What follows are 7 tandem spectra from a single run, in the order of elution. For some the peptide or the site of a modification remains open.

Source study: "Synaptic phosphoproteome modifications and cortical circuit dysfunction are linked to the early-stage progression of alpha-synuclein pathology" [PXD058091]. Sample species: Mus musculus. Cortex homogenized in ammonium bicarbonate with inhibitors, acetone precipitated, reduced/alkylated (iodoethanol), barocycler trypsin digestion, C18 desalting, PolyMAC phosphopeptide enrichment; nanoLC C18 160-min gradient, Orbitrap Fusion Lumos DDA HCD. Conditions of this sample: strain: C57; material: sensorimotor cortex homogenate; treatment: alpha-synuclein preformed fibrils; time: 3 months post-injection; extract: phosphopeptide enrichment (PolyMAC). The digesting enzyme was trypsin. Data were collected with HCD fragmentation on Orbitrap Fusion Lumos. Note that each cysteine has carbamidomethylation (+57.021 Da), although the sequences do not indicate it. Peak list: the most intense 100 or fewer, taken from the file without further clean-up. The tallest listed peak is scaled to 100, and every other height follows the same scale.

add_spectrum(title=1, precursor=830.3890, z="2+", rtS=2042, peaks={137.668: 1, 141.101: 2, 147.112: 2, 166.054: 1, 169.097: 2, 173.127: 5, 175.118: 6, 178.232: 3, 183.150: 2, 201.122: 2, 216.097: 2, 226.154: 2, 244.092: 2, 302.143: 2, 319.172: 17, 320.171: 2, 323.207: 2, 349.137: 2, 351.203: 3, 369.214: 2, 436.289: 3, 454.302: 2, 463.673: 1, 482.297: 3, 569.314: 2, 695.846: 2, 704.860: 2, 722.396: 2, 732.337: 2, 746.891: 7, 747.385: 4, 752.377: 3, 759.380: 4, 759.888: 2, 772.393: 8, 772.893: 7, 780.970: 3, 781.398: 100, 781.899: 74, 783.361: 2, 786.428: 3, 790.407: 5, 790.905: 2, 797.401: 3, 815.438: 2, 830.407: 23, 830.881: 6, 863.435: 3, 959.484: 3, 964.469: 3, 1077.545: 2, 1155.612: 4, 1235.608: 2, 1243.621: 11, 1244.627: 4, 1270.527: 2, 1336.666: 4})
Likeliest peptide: S(+79.97)RTASLTSAASIDGSR
ID confidence: confident, 99%
Close rivals: none found
Error: +0.6 ppm | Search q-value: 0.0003
Ion assignments:
  175.118 y1
  319.172 y3
  863.435 y9
  964.469 y10
  1077.545 y11
  1235.608 y13
  1336.666 y14
  746.891 y15²⁺
  302.143 y3-NH3
  1243.621 b13-H3PO4
  781.398 parent-H3PO4²⁺
  173.127 internal SL-CO
  201.122 internal SL
  747.385 y15²⁺ isotope
  781.899 parent-H3PO4²⁺ isotope
  1244.627 b13-H3PO4 isotope

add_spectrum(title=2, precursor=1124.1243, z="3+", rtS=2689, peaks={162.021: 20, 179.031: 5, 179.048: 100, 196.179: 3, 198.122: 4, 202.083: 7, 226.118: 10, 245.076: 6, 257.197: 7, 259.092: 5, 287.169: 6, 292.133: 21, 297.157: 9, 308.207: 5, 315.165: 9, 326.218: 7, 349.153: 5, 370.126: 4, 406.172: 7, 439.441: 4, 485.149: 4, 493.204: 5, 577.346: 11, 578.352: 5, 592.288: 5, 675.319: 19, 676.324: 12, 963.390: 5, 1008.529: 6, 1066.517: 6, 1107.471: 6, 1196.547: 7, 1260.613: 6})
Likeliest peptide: KKS(+79.97)PAT(+79.97)PQAKPDGAAGM(+15.99)AAEEEEDEYSGGLC
ID confidence: leaning, 80%
Close rivals: KKS(+79.97)PATPQAKPDGAAGM(+15.99)AAEEEEDEY(+79.97)SGGLC (doubtful, 5%)
Positional isomers that this scan does not fully resolve.
Ion assignments, assuming the first:
  179.048 y1
  292.133 y2
  349.153 y3
  406.172 y4
  493.204 y5
  257.197 b2
  592.288 b5
  326.218 b3-H3PO4
  675.319 b6-H3PO4
  198.122 internal PQ-CO
  202.083 internal SGG
  226.118 internal PQ
  245.076 internal ED
  259.092 internal EE
  297.157 internal PQA
  315.165 internal SGGL
  676.324 b6-H3PO4 isotope

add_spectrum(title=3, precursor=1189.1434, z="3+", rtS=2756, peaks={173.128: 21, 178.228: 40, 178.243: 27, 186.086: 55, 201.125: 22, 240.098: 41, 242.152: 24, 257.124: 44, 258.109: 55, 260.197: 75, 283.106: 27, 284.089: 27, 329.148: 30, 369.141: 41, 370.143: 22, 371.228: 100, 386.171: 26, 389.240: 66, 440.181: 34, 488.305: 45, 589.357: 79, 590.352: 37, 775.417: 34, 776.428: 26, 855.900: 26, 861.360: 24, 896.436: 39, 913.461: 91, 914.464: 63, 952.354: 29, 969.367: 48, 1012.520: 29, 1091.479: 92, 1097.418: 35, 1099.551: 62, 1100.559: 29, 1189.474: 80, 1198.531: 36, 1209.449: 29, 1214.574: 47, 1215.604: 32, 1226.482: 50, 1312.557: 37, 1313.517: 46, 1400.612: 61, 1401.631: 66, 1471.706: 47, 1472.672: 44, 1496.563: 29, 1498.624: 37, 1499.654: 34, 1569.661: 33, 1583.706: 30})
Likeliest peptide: GQDNQDSSHQESSLQQEAGEDSVS(+79.97)S(+79.97)GETVELK
ID confidence: doubtful, 35%
Close rivals: GQDNQDSSHQESSLQQEAGEDS(+79.97)VS(+79.97)SGETVELK (doubtful, 30%); GQDNQDSSHQESSLQQEAGEDS(+79.97)VSS(+79.97)GETVELK (doubtful, 25%)
Positional isomers that this scan does not fully resolve.
Ion assignments, assuming the first:
  260.197 y2
  389.240 y3
  488.305 y4
  589.357 y5
  775.417 y7
  186.086 b2
  969.367 b9
  1097.418 b10
  1226.482 b11
  1313.517 b12
  371.228 y3-H2O
  1312.557 y12-H3PO4
  1498.624 y14-H3PO4
  1569.661 y15-H3PO4
  283.106 b3-H2O
  284.089 b3-NH3
  952.354 b9-NH3
  1209.449 b11-NH3
  1496.563 b14-NH3
  173.128 internal SL-CO
  201.125 internal SL
  240.098 internal QE-H2O
  242.152 internal LQ
  257.124 internal QQ
  258.109 internal QE
  329.148 internal QEA

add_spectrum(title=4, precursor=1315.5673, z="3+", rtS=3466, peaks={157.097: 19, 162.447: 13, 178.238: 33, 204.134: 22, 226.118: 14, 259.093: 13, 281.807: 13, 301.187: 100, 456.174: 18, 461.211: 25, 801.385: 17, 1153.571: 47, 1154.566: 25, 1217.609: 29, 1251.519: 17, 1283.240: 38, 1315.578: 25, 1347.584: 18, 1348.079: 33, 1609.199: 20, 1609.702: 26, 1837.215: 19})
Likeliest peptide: GVEEGSAPAGCGFRPASSENEEMKTDPGS(+79.97)IENLCPGK
ID confidence: tentative, 60%
Close rivals: none found
Ion assignments:
  204.134 y2
  301.187 y3
  461.211 y4
  1251.519 y11
  157.097 b2
  1347.584 b26²⁺
  1153.571 y11-H3PO4
  1609.199 y30-H3PO4²⁺
  226.118 internal PAG
  259.093 internal EE
  1154.566 y11-H3PO4 isotope
  1348.079 b26²⁺ isotope
  1609.702 y30-H3PO4²⁺ isotope

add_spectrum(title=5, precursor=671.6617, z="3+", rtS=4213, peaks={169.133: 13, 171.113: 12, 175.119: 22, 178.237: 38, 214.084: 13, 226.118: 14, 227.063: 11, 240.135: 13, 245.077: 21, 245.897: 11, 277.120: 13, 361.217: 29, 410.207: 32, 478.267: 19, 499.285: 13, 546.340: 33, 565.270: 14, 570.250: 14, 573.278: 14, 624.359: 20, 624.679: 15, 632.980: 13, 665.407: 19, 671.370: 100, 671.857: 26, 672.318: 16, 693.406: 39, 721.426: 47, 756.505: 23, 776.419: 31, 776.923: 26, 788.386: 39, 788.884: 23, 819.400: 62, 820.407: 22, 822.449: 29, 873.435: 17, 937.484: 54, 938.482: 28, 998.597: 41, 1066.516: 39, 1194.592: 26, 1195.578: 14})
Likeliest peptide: RLIYFEDEQPPTLS(+79.97)PK
ID confidence: fairly confident, 85%
Close rivals: RLIYFEDEQPPT(+79.97)LSPK (doubtful, 5%)
Positional isomers that this scan does not fully resolve.
Error: -1.2 ppm
Ion assignments, assuming the first:
  819.400 y7
  410.207 y7²⁺
  546.340 b4
  693.406 b5
  822.449 b6
  937.484 b7
  1066.516 b8
  1194.592 b9
  721.426 y7-H3PO4
  361.217 y7-H3PO4²⁺
  226.118 internal QP
  245.077 internal ED
  277.120 internal FE
  820.407 y7 isotope
  938.482 b7 isotope

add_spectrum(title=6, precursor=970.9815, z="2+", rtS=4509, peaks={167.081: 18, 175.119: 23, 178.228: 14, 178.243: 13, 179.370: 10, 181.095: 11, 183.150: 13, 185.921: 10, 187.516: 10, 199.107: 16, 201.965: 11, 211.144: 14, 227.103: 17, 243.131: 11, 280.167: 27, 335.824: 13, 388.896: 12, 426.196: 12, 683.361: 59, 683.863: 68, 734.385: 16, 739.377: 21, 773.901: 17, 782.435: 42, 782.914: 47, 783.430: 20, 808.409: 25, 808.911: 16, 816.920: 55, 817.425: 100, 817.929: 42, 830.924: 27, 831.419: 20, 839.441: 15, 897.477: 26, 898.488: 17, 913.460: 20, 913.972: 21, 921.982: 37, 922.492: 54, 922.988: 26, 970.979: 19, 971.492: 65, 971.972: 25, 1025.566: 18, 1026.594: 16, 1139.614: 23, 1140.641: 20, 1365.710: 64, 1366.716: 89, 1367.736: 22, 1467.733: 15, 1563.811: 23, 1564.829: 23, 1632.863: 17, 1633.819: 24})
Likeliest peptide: LPS(+79.97)PTPENKDLFFVTR
ID confidence: fairly confident, 85%
Close rivals: none found
Error: +2.0 ppm | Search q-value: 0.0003
Ion assignments:
  175.119 y1
  897.477 y7
  1025.566 y8
  1139.614 y9
  1365.710 y11
  683.361 y11²⁺
  1563.811 y13
  211.144 b2
  773.901 y13-NH3²⁺
  816.920 y14-H3PO4²⁺
  280.167 b3-H3PO4
  183.150 a2
  921.982 parent-H3PO4²⁺
  970.979 parent²⁺
  683.863 y11²⁺ isotope
  817.425 y14-H3PO4²⁺ isotope
  817.929 y14-H3PO4²⁺ 2nd isotope
  898.488 y7 isotope
  1366.716 y11 isotope

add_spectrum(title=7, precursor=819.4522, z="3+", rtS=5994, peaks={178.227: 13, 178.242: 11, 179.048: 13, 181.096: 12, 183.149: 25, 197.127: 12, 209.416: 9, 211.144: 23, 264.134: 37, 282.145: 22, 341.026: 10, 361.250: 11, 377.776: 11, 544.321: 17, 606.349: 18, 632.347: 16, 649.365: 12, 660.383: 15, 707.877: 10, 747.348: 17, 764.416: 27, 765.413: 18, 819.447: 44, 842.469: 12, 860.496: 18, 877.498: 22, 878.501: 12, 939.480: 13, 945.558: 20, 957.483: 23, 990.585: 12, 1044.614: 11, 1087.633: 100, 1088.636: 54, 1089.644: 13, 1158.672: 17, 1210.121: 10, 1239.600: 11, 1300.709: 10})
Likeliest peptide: QLQS(+79.97)PLPLPTTLPLLSASIASTK
ID confidence: fairly confident, 90%
Close rivals: none found
Error: +0.4 ppm
Ion assignments:
  606.349 y6
  764.416 y8
  877.498 y9
  990.585 y10
  1087.633 y11
  544.321 y11²⁺
  747.348 b6
  957.483 b8
  649.365 b6-H3PO4
  939.480 b8-H2O
  1158.672 b11-H3PO4
  1239.600 b11-NH3
  183.149 internal PL-CO
  211.144 internal PL
  765.413 y8 isotope
  878.501 y9 isotope
  1088.636 y11 isotope
  1089.644 y11 2nd isotope